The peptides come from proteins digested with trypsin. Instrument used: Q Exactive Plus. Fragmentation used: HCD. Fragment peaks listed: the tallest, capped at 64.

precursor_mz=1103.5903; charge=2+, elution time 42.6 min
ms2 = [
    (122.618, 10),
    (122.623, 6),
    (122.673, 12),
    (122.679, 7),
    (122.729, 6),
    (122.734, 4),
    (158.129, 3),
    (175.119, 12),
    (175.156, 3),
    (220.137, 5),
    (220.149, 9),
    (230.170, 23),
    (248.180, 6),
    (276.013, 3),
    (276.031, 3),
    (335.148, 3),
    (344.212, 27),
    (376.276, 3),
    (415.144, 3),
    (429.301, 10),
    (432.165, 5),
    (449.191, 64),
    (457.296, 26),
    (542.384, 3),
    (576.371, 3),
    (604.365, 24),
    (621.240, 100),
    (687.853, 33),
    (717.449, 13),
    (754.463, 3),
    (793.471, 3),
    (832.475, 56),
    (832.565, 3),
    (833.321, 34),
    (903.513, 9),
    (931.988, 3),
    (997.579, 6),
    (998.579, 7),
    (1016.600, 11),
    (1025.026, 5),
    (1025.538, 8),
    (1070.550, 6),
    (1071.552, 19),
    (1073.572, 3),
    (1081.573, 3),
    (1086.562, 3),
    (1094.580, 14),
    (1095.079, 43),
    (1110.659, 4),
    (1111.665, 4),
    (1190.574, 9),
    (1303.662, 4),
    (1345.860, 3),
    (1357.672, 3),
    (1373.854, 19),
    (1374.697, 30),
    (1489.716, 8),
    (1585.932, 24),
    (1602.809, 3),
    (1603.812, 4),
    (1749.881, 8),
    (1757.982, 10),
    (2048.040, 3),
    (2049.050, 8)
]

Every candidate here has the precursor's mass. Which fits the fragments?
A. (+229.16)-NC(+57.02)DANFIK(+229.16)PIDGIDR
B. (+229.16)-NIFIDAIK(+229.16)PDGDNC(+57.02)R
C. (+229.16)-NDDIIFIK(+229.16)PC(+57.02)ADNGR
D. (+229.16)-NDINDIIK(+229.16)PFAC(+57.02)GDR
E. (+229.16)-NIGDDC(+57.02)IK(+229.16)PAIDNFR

B, (+229.16)-NIFIDAIK(+229.16)PDGDNC(+57.02)R.

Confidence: very high, 99%
Peak labels:
  175.12 y1
  335.15 y2
  449.19 y3
  621.24 y5
  833.32 y7
  1190.57 y8
  1303.66 y9
  1374.70 y10
  687.85 y10^2
  1489.72 y11
  1602.81 y12
  1749.88 y13
  931.99 y14^2
  344.21 b1
  457.30 b2
  604.37 b3
  717.45 b4
  832.48 b5
  903.51 b6
  1016.60 b7
  1373.85 b8
  1585.93 b10
  793.47 b10^2
  1757.98 b12
  432.17 y3-NH3
  1357.67 y10-NH3
  998.58 b7-H2O
  429.30 a2
  576.37 a3
  1345.86 a8
  1094.58 precursor-H2O^2
  1095.08 precursor-NH3^2
  542.38 int AIK(+229.16)
  230.17 whole tag
  1603.81 y12+i